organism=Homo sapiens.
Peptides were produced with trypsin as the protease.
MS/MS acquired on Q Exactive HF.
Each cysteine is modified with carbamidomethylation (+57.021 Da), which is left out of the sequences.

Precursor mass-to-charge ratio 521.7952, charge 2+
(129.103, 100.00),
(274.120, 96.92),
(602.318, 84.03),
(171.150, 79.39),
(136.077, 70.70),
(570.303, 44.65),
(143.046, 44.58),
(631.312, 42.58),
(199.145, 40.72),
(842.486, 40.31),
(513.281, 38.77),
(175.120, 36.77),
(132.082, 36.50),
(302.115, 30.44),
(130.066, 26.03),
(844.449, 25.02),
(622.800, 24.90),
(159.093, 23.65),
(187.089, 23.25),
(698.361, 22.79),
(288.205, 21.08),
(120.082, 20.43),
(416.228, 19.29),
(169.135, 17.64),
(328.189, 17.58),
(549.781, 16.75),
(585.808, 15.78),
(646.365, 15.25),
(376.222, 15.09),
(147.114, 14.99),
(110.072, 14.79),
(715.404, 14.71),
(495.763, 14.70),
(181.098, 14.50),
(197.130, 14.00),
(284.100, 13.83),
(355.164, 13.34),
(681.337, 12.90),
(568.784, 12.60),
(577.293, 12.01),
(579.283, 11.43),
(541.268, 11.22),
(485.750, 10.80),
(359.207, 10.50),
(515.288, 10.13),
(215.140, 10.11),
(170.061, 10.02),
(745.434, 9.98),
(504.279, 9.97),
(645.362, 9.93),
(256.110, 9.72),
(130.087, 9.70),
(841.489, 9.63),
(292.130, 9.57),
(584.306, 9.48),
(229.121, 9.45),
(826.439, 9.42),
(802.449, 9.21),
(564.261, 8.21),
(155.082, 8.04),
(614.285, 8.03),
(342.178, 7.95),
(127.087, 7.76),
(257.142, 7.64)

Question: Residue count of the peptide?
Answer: Peptide length = 10 residues.

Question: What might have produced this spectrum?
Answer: VVEIPEGATK, 99%

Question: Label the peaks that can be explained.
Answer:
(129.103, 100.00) y1-18,
(274.120, 96.92) ?,
(602.318, 84.03) y6,
(171.150, 79.39) a2,
(136.077, 70.70) ?,
(570.303, 44.65) ?,
(143.046, 44.58) ?,
(631.312, 42.58) ?,
(199.145, 40.72) b2,
(842.486, 40.31) ?,
(513.281, 38.77) prec-17^2,
(175.120, 36.77) ?,
(132.082, 36.50) ?,
(302.115, 30.44) ?,
(130.066, 26.03) ?,
(844.449, 25.02) y8,
(622.800, 24.90) ?,
(159.093, 23.65) ?,
(187.089, 23.25) ?,
(698.361, 22.79) ?,
(288.205, 21.08) ?,
(120.082, 20.43) ?,
(416.228, 19.29) ?,
(169.135, 17.64) ?,
(328.189, 17.58) b3,
(549.781, 16.75) ?,
(585.808, 15.78) ?,
(646.365, 15.25) ?,
(376.222, 15.09) y4,
(147.114, 14.99) y1,
(110.072, 14.79) ?,
(715.404, 14.71) y7,
(495.763, 14.70) ?,
(181.098, 14.50) ?,
(197.130, 14.00) ?,
(284.100, 13.83) ?,
(355.164, 13.34) internal PEGA,
(681.337, 12.90) ?,
(568.784, 12.60) ?,
(577.293, 12.01) ?,
(579.283, 11.43) ?,
(541.268, 11.22) ?,
(485.750, 10.80) ?,
(359.207, 10.50) ?,
(515.288, 10.13) ?,
(215.140, 10.11) ?,
(170.061, 10.02) ?,
(745.434, 9.98) ?,
(504.279, 9.97) ?,
(645.362, 9.93) ?,
(256.110, 9.72) ?,
(130.087, 9.70) y1-17,
(841.489, 9.63) ?,
(292.130, 9.57) ?,
(584.306, 9.48) y6-18,
(229.121, 9.45) ?,
(826.439, 9.42) y8-18,
(802.449, 9.21) ?,
(564.261, 8.21) ?,
(155.082, 8.04) ?,
(614.285, 8.03) ?,
(342.178, 7.95) ?,
(127.087, 7.76) ?,
(257.142, 7.64) ?

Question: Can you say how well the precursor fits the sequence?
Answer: Against the calculated m/z of 521.7926, the error is +5.0 ppm.